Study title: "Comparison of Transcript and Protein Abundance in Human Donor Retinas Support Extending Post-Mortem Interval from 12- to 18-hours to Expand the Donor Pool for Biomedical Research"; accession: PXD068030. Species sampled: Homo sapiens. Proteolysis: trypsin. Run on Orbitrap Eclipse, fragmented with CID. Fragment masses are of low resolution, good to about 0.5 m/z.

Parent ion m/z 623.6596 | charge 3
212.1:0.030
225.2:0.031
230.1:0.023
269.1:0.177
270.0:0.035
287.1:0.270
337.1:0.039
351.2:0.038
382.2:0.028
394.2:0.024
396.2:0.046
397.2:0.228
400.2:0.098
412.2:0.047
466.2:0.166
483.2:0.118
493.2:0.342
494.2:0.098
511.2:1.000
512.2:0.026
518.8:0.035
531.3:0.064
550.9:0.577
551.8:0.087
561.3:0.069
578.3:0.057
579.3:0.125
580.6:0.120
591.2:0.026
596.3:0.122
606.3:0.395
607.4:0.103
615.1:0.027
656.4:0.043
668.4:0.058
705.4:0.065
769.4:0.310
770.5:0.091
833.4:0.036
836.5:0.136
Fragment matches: -
Candidate: unidentified